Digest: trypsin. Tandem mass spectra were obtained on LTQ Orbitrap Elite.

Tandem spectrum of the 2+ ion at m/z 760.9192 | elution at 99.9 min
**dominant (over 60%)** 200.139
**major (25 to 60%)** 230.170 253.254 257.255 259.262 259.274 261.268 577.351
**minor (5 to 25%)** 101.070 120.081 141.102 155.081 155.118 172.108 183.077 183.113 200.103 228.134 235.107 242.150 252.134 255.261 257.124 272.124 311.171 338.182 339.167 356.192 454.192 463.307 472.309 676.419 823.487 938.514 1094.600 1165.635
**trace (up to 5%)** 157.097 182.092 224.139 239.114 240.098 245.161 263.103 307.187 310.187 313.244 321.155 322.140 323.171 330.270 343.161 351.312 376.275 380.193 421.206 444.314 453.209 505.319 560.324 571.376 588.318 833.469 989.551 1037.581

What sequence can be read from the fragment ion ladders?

The precursor ion at m/z 760.9192 carries charge 2+, so its neutral mass is 1519.824 Da.

Start at 19.018 (water plus a proton) and follow the y series from the C-terminus:
y2 463.307: +444.289 = perhaps K(+229.16) + S (order unknown)
y3 577.351: +114.044 = N
y4 676.419: +99.068 = V
y5 823.487: +147.068 = F
y6 938.514: +115.027 = D
y7 1037.581: +99.067 = V
y8 1094.600: +57.019 = G
y9 1165.635: +71.035 = A
From the last y ion up to MH+: 355.20 = a stretch of undetermined residues

Starting from a proton (1.007), the b series reads from the N-terminus:
b2 228.134: +227.127 = perhaps A + R, or L/I + N, or Q + V (order unknown)
b3 356.192: +128.058 = Q

Combined: [gap 227.127]QAGVDFVN[gap 444.289]. These steps give only the mass of each gap.

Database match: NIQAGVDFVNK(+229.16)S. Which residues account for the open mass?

Gap 227.127 -> NI (227.127)
Gap 444.289 -> K(+229.16)S (444.290)
Its calculated mass is 1519.820 Da, and the precursor gives 1519.824.

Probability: 0.99
Annotated peaks: 200.14 a2, 230.17 cleaved tag, 577.35 y3, 938.51 y6, 228.13 b2, 676.42 y4, 823.49 y5, 463.31 y2, 356.19 b3, 101.07 immonium Q, 1094.60 y8, 272.12 int. GVD, 1165.64 y9, 339.17 b3-NH3, 120.08 immonium F, 257.12 int. QAG, 338.18 b3-H2O, 343.16 int. AGVD, 1037.58 y7, 560.32 y3-NH3, 571.38 int. VNK(+229.16)